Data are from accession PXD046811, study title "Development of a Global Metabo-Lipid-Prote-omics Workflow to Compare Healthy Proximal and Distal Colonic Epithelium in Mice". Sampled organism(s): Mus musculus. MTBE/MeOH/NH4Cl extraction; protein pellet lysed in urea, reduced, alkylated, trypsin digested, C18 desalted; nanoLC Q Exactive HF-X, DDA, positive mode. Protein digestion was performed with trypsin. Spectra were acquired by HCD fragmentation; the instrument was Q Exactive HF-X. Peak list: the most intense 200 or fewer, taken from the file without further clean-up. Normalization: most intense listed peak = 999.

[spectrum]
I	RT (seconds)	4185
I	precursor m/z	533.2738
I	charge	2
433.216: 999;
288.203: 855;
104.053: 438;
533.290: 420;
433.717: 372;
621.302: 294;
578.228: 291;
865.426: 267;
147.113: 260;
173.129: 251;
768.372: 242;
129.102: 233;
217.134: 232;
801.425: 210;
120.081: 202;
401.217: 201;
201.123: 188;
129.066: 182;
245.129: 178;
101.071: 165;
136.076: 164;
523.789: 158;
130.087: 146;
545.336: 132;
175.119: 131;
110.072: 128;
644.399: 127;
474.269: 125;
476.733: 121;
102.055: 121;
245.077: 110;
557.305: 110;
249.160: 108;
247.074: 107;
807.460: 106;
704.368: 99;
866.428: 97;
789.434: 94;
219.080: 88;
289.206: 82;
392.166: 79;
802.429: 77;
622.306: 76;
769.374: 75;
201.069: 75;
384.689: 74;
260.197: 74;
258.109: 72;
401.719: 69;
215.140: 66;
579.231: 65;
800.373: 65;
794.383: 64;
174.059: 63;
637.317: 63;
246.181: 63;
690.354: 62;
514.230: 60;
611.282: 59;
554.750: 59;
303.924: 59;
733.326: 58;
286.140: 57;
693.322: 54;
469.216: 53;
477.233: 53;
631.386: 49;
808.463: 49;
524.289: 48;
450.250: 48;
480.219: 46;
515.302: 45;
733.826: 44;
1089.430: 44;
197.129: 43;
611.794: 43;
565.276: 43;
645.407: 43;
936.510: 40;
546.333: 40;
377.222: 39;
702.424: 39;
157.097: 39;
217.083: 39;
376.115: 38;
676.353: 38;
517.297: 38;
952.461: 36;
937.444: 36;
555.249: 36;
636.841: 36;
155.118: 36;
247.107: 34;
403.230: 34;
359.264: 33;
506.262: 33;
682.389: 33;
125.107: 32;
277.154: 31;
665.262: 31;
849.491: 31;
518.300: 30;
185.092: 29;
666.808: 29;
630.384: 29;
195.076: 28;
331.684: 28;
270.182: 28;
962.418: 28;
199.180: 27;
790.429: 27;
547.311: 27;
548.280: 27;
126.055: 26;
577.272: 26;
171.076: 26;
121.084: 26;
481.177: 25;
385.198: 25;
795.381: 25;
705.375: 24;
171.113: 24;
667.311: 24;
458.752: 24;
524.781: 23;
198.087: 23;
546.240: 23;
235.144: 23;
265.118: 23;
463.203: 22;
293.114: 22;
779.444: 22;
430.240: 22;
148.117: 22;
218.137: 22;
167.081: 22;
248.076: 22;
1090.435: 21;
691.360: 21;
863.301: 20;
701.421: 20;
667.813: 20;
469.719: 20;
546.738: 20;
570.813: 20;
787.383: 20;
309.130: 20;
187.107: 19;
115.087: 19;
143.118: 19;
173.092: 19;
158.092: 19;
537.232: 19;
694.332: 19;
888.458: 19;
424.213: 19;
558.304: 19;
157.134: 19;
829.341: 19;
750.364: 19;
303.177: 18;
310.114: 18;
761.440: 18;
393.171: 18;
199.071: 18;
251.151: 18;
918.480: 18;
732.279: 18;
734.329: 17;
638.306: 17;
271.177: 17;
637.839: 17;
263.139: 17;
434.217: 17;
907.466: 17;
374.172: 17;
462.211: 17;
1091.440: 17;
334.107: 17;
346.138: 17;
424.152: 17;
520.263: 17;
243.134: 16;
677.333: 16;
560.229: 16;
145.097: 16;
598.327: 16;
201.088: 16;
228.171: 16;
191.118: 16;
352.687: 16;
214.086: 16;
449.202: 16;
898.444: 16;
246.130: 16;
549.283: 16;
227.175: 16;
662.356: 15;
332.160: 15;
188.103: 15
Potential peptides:
* LSPFM(+15.99)ADIR - secure
Modifications: oxidation on M5
Elemental formula: C47H76N12O14S
Monoisotopic mass: 1064.5325 Da
Precursor error: +0.5 ppm
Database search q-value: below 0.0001
Protein: Filamin-A (Flna, Q8BTM8)
Position in protein: 656-664
Observed mass: 1064.533 Da
Residues whose order the peaks leave open: none
Ion assignments: 104.05: imm M | 120.08: imm F | 121.08: imm F 13C | 157.10: SP-CO internal | 158.09: y1-NH3 | 167.08: SP-H2O internal | 173.13: a2 | 175.12: y1 | 185.09: SP internal | 201.12: b2 | 217.13: PF-CO internal | 218.14: PF-CO internal 13C | 219.08: M(+15.99)A internal | 245.13: PF internal | 246.13: PF internal 13C | 270.18: a3 | 271.18: y2-NH3 | 288.20: y2 | 289.21: y2 13C | 332.16: SPF internal | 334.11: M(+15.99)AD internal | 352.69: y6-CH4SO^2 | 384.69: y6^2 | 392.17: PFM(+15.99) internal | 393.17: PFM(+15.99) internal 13C | 401.22: y7-CH4SO^2 | 401.72: y7-CH4SO^2 13C | 403.23: y3 | 424.21: y7-H2O^2 | 433.22: y7^2 | 433.72: y7^2 13C | 434.22: y7^2 13C2 | 463.20: PFM(+15.99)A internal | 474.27: y4 | 476.73: y8^2 | 477.23: y8^2 13C | 481.18: FM(+15.99)AD internal | 557.31: y5-CH4SO | 558.30: y5-CH4SO 13C | 578.23: PFM(+15.99)AD internal | 579.23: PFM(+15.99)AD internal 13C | 621.30: y5 | 622.31: y5 13C | 704.37: y6-CH4SO | 705.38: y6-CH4SO 13C | 750.36: y6-H2O | 768.37: y6 | 769.37: y6 13C | 801.43: y7-CH4SO | 802.43: y7-CH4SO 13C | 865.43: y7 | 866.43: y7 13C | 888.46: y8-CH4SO | 952.46: y8
Likely interfering peptide: MDEIGNHYMEMVK (3+, m/z 532.90): 147.11: y1 | 246.18: y2 | 247.07: b2 | 376.12: b3 | 377.22: y3 | 506.26: y4 | 800.37: y6